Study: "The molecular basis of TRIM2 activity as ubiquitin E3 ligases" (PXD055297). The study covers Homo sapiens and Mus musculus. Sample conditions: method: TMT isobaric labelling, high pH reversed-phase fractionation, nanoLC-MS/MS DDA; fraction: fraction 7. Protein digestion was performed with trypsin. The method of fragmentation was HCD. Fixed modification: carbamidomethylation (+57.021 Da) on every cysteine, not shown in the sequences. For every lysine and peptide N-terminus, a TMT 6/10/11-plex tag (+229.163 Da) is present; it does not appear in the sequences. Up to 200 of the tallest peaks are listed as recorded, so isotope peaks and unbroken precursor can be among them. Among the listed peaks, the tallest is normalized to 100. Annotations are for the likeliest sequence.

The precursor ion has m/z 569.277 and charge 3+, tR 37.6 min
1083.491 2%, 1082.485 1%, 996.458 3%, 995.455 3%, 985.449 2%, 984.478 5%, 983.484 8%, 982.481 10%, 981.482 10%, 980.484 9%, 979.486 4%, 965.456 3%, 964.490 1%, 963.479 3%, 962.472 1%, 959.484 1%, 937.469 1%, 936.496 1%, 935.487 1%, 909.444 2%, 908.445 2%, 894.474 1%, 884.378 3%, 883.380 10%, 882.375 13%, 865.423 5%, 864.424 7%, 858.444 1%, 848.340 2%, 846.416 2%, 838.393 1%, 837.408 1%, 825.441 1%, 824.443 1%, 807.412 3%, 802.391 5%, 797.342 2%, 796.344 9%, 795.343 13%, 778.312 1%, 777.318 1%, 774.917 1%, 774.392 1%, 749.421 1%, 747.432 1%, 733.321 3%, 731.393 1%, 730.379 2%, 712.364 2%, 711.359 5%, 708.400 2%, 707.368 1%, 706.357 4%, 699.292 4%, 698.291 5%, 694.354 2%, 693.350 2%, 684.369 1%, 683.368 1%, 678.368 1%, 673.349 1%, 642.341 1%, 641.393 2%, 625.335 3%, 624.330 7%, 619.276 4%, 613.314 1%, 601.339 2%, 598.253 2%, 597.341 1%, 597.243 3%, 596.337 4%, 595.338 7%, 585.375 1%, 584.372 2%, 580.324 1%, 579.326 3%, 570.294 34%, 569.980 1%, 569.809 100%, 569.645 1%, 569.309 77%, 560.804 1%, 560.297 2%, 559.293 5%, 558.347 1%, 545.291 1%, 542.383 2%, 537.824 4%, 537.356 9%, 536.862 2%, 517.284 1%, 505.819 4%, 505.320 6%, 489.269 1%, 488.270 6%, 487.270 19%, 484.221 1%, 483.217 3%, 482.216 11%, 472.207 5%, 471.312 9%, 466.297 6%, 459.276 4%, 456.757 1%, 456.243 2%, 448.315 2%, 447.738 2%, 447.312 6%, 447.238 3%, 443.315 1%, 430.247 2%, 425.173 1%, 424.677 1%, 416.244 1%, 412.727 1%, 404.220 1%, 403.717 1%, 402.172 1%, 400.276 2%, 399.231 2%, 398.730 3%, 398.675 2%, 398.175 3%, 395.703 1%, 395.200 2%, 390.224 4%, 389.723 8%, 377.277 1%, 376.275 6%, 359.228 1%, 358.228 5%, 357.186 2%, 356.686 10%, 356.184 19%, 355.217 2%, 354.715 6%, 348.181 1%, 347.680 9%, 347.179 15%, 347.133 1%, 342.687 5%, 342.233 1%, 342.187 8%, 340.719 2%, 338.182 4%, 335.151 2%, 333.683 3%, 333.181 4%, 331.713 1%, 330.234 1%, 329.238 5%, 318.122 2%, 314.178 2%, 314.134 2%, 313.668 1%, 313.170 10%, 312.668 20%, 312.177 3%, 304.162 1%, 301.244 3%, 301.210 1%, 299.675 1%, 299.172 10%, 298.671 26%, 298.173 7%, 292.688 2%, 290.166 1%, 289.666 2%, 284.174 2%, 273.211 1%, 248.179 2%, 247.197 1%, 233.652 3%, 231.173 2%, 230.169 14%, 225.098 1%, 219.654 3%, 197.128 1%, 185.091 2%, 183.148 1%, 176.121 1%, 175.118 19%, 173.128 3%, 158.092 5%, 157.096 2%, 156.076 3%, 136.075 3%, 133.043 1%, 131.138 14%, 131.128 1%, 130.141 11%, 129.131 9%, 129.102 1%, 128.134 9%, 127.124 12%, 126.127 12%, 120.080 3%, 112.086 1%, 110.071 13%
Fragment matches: y1 +R (175.118); y2 +C (335.151); y3 +F (482.216); y4 +D (597.243); y5 +T (698.291); y6 +P (795.343); y6++ (398.175); y7 +S (882.375); y8 +I (995.455); y9 +S (1082.485); b1 +Q (358.228); b2 +E (487.270); b3 +H (624.330); b3++ (312.668); b4 +S (711.359); b4++ (356.184); b5 +I (824.443); b5++ (412.727); b6++ +S (456.243); y1-NH3 (158.092); y2-NH3 (318.122); y6-NH3 (778.312); b4-H2O (693.350); b4-H2O++ (347.179); b5-NH3 (807.412); b5-H2O++ (403.717); b6-H2O++ (447.238); a1 (330.234); a2 (459.276); a4 (683.368); internal-SP-CO (157.096); internal-SP (185.091); internal-HS (225.098); internal-ISP (298.173); internal-PTD (314.134); internal-HSI (338.182); imm H (110.071); imm R-NH3 (112.086); imm F (120.080); imm C(cam) (133.043); intact tag (230.169); reporter (126.127); reporter (127.124); reporter (128.134); reporter (129.131); reporter (130.141); reporter (131.138); y1 isotope (176.121); intact tag isotope (231.173); b3++ isotope (313.170); b3++ 2nd isotope (313.668); b4-H2O++ isotope (347.680); b4-H2O++ 2nd isotope (348.181); b4++ isotope (356.686); b4++ 2nd isotope (357.186); b1 isotope (359.228); y6++ isotope (398.675); b6-H2O++ isotope (447.738); y3 isotope (483.217); y3 2nd isotope (484.221); b2 isotope (488.270); b2 2nd isotope (489.269); b3 isotope (625.335); b4-H2O isotope (694.354); y5 isotope (699.292); b4 isotope (712.364); y6 isotope (796.344); y6 2nd isotope (797.342); b5 isotope (825.441); y7 isotope (883.380); y7 2nd isotope (884.378); y8 isotope (996.458)
Candidate sequences: {"QEHSISPTDFCR": "99%"}
Molecular formula: C69[13C]4H113N20[15N]O24S; Theoretical neutral mass: 1704.8093 Da; Explained intensity: 41%; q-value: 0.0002; Taxon: Mus musculus; Neutral mass: 1704.809 Da; Order taken from the database: none